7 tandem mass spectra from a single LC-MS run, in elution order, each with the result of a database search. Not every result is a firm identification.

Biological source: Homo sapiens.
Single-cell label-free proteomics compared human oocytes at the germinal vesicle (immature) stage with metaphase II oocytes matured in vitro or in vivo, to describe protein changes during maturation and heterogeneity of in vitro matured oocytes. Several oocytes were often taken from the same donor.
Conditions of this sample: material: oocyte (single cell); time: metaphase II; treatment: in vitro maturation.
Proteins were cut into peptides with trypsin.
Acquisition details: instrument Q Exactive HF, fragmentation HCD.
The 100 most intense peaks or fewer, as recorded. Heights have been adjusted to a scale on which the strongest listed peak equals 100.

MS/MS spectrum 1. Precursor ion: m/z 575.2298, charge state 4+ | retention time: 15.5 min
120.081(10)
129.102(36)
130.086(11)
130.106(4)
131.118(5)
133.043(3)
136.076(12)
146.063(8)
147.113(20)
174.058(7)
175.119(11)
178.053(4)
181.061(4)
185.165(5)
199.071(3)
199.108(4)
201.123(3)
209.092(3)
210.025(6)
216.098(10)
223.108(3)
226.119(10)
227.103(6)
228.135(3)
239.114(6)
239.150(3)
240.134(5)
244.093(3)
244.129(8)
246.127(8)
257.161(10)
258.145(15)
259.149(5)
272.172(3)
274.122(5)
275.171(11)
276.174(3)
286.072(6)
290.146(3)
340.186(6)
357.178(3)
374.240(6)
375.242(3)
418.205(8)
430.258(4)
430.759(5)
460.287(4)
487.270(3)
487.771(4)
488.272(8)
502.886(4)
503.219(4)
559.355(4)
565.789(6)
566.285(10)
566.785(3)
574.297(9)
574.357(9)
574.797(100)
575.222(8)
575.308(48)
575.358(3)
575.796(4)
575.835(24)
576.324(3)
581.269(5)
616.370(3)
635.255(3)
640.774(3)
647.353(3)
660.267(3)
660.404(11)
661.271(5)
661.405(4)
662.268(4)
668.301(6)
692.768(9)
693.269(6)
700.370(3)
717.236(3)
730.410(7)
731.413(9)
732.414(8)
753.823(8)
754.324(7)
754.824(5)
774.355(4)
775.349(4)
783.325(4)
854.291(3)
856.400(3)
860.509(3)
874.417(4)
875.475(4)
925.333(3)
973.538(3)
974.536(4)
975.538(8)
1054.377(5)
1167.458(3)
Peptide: THETFHEEEEDMDSYQDR
Estimated confidence: very strong, 99%
Elemental formula: C94H132N26O40S | Intensity explained: 11% | Cleavages seen: 9 of 17 | Taxon: Homo sapiens | Residues whose order the peaks leave open: T1-H2, E3-E10
Assignments: 120.081 (immonium F), 136.076 (immonium Y), 175.119 (y(1)), 239.114 (b(2)), 290.146 (y(2)), 418.205 (y(3)), 581.269 (y(4)), 635.255 (b(10)(2+)), 668.301 (y(5)), 692.768 (b(11)(2+)), 693.269 (b(11)(2+) iso1), 783.325 (y(6))

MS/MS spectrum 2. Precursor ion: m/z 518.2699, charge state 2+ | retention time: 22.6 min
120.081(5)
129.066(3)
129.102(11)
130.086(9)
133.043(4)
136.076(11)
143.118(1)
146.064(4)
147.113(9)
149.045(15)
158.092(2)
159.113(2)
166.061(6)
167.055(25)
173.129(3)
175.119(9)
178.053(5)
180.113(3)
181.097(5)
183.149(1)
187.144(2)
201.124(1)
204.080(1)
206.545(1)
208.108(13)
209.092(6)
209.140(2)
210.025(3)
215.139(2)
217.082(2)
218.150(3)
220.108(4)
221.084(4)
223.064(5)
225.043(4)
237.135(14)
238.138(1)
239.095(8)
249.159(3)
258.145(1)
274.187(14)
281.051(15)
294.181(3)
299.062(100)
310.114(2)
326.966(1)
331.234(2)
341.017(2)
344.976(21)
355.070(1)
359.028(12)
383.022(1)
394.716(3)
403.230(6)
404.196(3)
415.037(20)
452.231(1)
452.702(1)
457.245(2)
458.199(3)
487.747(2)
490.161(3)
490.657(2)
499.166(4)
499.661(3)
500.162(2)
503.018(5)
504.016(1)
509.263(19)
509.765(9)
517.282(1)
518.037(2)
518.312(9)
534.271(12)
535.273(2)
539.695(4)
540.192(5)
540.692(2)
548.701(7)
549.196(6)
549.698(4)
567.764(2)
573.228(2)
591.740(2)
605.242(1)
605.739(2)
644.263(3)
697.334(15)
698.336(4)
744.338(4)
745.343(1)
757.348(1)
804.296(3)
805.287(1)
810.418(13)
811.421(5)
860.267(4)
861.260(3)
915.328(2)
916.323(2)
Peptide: QPIYMEVR
Estimated confidence: very strong, 99%
Elemental formula: C46H74N12O13S | Intensity explained: 24% | Cleavages seen: 6 of 7 | Taxon: Homo sapiens | Residues whose order the peaks leave open: Q1-P2
Assignments: 136.076 (immonium Y), 158.092 (y(1)-NH3), 175.119 (y(1)), 208.108 (b(2)-H2O), 209.092 (b(2)-NH3), 274.187 (y(2)), 403.230 (y(3)), 509.263 (precursor-H2O(2+)), 509.765 (precursor-H2O(2+) iso1), 534.271 (y(4)), 535.273 (y(4) iso1), 697.334 (y(5)), 698.336 (y(5) iso1), 744.338 (b(6)-H2O), 745.343 (b(6)-H2O iso1), 810.418 (y(6)), 811.421 (y(6) iso1)

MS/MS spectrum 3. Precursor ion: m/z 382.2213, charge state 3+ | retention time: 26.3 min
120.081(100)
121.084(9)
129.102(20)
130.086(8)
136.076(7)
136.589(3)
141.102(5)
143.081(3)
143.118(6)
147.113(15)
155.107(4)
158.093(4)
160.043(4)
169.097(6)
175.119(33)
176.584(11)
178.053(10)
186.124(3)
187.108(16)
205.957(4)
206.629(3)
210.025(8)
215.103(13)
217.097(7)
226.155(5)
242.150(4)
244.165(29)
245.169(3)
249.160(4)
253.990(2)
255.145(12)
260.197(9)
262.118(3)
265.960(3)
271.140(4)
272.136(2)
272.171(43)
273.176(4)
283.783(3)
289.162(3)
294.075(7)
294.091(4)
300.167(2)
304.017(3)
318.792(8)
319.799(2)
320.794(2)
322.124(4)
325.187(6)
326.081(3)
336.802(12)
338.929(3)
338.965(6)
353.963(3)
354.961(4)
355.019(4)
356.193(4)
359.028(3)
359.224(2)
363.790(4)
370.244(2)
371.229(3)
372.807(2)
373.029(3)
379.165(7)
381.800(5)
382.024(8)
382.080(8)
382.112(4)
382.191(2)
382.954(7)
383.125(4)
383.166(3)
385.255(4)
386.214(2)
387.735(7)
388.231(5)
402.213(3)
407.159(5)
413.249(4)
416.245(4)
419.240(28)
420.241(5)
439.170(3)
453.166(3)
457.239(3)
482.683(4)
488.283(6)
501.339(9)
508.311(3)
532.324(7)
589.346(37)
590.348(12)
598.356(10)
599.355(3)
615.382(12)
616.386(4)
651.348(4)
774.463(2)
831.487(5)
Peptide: KAEFIKGSHK
Estimated confidence: very weak, 30%
Assignments: 120.081 (immonium F), 121.084 (immonium F iso1), 130.086 (y(1)-NH3), 147.113 (y(1)), 359.224 (b(6)(2+)), 387.735 (b(7)(2+)), 589.346 (b(5)), 590.348 (b(5) iso1), 774.463 (b(7))

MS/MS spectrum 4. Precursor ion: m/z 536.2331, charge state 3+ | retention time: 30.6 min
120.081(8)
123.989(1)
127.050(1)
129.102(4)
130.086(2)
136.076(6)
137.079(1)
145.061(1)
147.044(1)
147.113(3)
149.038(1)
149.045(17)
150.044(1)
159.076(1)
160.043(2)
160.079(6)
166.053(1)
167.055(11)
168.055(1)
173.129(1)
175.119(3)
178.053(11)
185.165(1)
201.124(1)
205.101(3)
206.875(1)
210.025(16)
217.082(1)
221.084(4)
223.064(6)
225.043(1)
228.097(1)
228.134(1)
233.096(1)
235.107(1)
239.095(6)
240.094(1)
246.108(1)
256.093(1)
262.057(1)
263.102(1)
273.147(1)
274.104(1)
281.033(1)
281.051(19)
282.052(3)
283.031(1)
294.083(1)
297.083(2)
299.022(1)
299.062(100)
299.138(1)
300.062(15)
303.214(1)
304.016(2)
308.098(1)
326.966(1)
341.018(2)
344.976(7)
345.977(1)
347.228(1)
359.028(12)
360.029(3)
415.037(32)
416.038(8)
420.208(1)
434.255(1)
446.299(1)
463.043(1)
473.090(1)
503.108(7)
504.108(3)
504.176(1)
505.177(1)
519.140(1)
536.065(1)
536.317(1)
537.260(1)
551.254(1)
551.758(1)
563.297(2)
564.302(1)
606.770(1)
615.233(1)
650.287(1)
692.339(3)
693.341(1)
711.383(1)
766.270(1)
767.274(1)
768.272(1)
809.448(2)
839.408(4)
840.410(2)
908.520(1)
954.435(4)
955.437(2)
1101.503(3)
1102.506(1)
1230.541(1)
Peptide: MTGSEFDFEEMKR
Estimated confidence: strong, 90%
Elemental formula: C68H103N17O24S2 | Intensity explained: 11% | Cleavages seen: 10 of 12 | Taxon: Homo sapiens | Residues whose order the peaks leave open: M1-T2, G3-S4
Assignments: 120.081 (immonium F), 175.119 (y(1)), 205.101 (a(2)), 233.096 (b(2)), 273.147 (y(4)-H2O(2+)), 303.214 (y(2)), 420.208 (y(6)(2+)), 434.255 (y(3)), 551.254 (y(8)(2+)), 551.758 (y(8)(2+) iso1), 563.297 (y(4)), 564.302 (y(4) iso1), 606.770 (y(9)-H2O(2+)), 650.287 (y(10)-H2O(2+)), 692.339 (y(5)), 693.341 (y(5) iso1), 839.408 (y(6)), 840.410 (y(6) iso1), 954.435 (y(7)), 955.437 (y(7) iso1), 1101.503 (y(8)), 1102.506 (y(8) iso1), 1230.541 (y(9))

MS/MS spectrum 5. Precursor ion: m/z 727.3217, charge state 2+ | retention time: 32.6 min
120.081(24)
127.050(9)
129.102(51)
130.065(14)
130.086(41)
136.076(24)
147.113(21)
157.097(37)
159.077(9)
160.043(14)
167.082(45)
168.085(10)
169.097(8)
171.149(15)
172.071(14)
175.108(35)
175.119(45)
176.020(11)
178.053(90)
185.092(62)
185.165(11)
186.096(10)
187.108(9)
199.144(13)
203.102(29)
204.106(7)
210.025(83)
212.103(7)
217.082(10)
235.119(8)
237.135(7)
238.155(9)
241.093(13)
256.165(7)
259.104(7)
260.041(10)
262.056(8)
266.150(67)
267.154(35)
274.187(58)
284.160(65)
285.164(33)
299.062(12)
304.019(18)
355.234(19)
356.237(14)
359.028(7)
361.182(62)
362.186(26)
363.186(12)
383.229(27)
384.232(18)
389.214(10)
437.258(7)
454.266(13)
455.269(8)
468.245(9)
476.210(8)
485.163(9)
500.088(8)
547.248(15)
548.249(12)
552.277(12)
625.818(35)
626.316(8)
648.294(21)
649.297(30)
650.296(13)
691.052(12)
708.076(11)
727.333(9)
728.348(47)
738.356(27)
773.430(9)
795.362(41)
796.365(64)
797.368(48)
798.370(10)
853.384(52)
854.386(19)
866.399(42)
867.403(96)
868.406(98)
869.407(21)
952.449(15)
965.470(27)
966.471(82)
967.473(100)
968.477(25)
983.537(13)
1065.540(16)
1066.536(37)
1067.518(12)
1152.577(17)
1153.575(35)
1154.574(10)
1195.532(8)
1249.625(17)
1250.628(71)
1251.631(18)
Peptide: GNSENVDWYDVR
Estimated confidence: strong, 90%
Elemental formula: C62H88N18O23 | Intensity explained: 12% | Cleavages seen: 9 of 11 | Taxon: Homo sapiens | Residues whose order the peaks leave open: G1-N2, E4-N5
Assignments: 136.076 (immonium Y), 172.071 (b(2)), 175.119 (y(1)), 241.093 (b(3)-H2O), 259.104 (b(3)), 274.187 (y(2)), 389.214 (y(3)), 485.163 (b(5)-NH3), 552.277 (y(4)), 738.356 (y(5)), 853.384 (y(6)), 854.386 (y(6) iso1), 952.449 (y(7)), 1195.532 (y(9))

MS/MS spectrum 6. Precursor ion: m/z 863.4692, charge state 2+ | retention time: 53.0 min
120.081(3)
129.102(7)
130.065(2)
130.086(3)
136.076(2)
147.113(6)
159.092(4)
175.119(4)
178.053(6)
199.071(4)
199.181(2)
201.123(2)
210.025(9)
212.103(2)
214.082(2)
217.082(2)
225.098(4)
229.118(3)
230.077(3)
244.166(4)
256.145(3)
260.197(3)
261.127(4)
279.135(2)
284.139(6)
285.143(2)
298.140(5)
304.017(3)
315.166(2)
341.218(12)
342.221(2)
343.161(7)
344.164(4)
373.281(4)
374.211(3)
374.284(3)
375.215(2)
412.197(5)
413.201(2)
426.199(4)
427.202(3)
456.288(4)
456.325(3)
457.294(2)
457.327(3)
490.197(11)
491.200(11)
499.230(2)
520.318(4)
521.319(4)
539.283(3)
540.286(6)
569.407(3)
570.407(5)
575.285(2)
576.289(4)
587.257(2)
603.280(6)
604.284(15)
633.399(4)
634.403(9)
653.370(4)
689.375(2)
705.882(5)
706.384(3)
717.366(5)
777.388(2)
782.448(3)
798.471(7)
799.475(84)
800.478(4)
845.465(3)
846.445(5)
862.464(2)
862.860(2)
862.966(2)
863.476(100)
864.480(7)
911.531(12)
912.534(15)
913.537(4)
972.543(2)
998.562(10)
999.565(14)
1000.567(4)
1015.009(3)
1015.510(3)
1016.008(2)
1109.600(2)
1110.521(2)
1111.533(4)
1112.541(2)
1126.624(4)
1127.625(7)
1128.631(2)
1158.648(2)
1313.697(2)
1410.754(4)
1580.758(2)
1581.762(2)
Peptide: HSVLMSVIAGEAVASVR
Estimated confidence: weak, 60%
Assignments: 175.119 (y(1)), 225.098 (b(2)), 972.543 (y(10)), 1158.648 (y(12))

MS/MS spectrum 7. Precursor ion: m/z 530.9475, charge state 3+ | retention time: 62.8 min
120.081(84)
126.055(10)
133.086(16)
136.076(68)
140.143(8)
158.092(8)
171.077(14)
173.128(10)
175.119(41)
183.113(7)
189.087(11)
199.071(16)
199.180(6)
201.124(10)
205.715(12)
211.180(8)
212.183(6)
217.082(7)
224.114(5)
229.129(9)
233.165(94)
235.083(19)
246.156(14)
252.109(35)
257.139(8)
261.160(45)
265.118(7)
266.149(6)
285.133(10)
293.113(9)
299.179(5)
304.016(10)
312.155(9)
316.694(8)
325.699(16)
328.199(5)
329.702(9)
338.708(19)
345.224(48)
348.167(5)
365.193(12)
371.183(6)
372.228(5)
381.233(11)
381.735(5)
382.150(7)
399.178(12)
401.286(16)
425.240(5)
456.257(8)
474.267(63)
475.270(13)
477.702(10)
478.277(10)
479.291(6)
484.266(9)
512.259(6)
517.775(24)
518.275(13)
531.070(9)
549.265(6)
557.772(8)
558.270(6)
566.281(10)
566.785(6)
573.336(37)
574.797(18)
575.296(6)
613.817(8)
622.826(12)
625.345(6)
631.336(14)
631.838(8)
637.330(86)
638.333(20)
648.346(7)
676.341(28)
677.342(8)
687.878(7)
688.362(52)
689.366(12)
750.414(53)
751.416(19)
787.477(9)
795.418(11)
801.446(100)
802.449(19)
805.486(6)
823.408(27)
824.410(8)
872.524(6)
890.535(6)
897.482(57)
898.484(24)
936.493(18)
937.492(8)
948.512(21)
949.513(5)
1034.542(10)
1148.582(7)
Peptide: ESLLNHFLYEVAR
Estimated confidence: very strong, 99%
Elemental formula: C73H111N19O21 | Intensity explained: 59% | Cleavages seen: 11 of 12 | Taxon: Homo sapiens | Residues whose order the peaks leave open: E1-S2
Assignments: 120.081 (immonium F), 136.076 (immonium Y), 158.092 (y(1)-NH3), 173.128 (internal-SL-CO), 175.119 (y(1)), 183.113 (internal-SL-H2O), 189.087 (a(2)), 199.071 (b(2)-H2O), 201.124 (internal-SL), 217.082 (b(2)), 224.114 (internal-NH-CO), 229.129 (y(2)-NH3), 246.156 (y(2)), 252.109 (internal-NH), 257.139 (internal-HF-CO), 265.118 (internal-YE-CO), 285.133 (internal-HF), 293.113 (internal-YE), 312.155 (b(3)-H2O), 328.199 (y(3)-NH3), 345.224 (y(3)), 365.193 (internal-LNH), 399.178 (internal-NHF), 425.240 (b(4)-H2O), 456.257 (y(4)-H2O), 474.267 (y(4)), 475.270 (y(4) iso1), 478.277 (internal-LLNH), 512.259 (internal-LNHF), 517.775 (y(8)(2+)), 518.275 (y(8)(2+) iso1), 566.281 (y(9)-NH3(2+)), 566.785 (y(9)-NH3(2+) iso1), 574.797 (y(9)(2+)), 575.296 (y(9)(2+) iso1), 622.826 (y(10)-NH3(2+)), 631.336 (y(10)(2+)), 631.838 (y(10)(2+) iso1), 637.330 (y(5)), 638.333 (y(5) iso1), 676.341 (b(6)-H2O), 677.342 (b(6)-H2O iso1), 687.878 (y(11)(2+)), 750.414 (y(6)), 751.416 (y(6) iso1), 823.408 (b(7)-H2O), 824.410 (b(7)-H2O iso1), 897.482 (y(7)), 898.484 (y(7) iso1), 936.493 (b(8)-H2O), 937.492 (b(8)-H2O iso1), 1034.542 (y(8)), 1148.582 (y(9))
Further peaks fit a co-eluting peptide: LFLDGDILR, charge 2, m/z 531.30; its peaks: 261.160 (b(2)), 401.286 (y(3)), 573.336 (y(5)), 688.362 (y(6)), 801.446 (y(7)), 948.512 (y(8))